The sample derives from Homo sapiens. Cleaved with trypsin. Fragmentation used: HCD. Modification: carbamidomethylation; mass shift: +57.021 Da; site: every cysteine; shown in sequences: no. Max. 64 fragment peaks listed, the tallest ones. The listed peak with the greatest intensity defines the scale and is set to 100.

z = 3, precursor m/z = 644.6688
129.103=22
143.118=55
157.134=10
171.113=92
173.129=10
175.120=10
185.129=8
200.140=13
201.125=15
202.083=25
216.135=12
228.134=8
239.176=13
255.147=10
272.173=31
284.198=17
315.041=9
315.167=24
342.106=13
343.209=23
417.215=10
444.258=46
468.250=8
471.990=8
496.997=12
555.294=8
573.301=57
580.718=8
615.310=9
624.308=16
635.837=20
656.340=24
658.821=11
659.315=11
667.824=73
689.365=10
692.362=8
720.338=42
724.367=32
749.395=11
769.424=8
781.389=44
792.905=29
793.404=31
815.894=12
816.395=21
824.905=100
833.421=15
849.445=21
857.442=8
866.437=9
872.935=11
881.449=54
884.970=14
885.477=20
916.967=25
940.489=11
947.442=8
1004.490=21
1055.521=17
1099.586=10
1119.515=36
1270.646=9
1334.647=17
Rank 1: VALSNISKDGNLM(ox)ETAPR
Probability correct: 99%
Not ruled out: n/a
Modified residues: oxidation on M13; Elemental formula: C80H138N24O29S; Calculated monoisotopic mass: 1930.9782 Da; Precursor error: +3.3 ppm; Explained intensity: 88%; Cleavages seen: 16 of 17; Measured neutral mass: 1930.985 Da; Order not shown by the fragments: G10-N11
Matched peaks: 824.905 = y15++ | 171.113 = b2 | 667.824 = y12++ | 573.301 = y5 | 143.118 = a2 | 881.449 = y16++ | 444.258 = y4 | 781.389 = y14++ | 720.338 = y6 | 1119.515 = y10 | 724.367 = y13++ | 793.404 = y15-CH4SO++ isotope | 272.173 = y2 | 792.905 = y15-CH4SO++ | 202.083 = int(SN) | 916.967 = y17++ | 656.340 = y6-CH4SO | 315.167 = int(LSN) | 343.209 = y3 | 1004.490 = y9 | 849.445 = y16-CH4SO++ | 816.395 = y7-NH3 | 885.477 = y17-CH4SO++ isotope | 1334.647 = y12 | 1055.521 = y10-CH4SO | 284.198 = b3 | 624.308 = y11++ | 833.421 = y7 | 201.125 = int(LS) | 884.970 = y17-CH4SO++ | 200.140 = int(NI-CO) | 815.894 = y15-H2O++ | 216.135 = int(SK) | 872.935 = y16-NH3++ | 659.315 = y12-NH3++ | 940.489 = y9-CH4SO | 658.821 = y12-H2O++ | 175.120 = y1 | 1099.586 = b11 | 417.215 = y7++ | 255.147 = y2-NH3 | 173.129 = int(LS-CO) | 157.134 = int(AL-CO) | 1270.646 = y12-CH4SO | 228.134 = int(NI) | 769.424 = y7-CH4SO | 468.250 = b5-NH3 | 185.129 = int(AL) | 555.294 = y5-H2O